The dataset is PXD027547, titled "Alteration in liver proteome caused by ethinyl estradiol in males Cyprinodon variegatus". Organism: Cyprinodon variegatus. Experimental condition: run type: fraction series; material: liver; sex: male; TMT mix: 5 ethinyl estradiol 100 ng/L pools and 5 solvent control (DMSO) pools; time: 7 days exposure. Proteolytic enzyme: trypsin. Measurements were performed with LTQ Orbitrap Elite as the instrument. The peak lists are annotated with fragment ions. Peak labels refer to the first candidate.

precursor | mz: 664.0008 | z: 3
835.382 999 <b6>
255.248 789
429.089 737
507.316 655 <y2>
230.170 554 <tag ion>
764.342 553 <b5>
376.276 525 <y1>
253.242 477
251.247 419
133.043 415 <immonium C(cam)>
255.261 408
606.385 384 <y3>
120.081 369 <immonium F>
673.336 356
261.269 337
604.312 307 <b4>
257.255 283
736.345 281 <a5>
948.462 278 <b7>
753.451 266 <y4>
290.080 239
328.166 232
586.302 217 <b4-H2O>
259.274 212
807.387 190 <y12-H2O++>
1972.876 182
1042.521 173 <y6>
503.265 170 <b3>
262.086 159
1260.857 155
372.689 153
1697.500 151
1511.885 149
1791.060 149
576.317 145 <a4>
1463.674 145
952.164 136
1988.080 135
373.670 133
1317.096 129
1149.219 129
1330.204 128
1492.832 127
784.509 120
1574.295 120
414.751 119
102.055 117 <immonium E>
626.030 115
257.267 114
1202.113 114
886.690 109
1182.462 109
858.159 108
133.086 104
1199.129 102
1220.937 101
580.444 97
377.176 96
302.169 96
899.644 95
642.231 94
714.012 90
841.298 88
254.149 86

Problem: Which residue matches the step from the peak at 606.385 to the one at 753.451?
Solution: Taking the difference yields 147.066, in agreement with phenylalanine (F), residue mass 147.068.

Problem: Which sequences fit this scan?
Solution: (+229.16)-ESGTC(+57.02)AIC(+57.02)EFVMK(+229.16)
Certainty: near certain

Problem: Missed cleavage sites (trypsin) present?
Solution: No missed cleavages.

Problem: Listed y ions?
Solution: y1, y2, y3, y4 and y6.

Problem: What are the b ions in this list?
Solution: b3, b4, b5, b6 and b7.

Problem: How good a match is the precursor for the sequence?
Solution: The computed m/z is 663.9998; the error is therefore +1.5 ppm.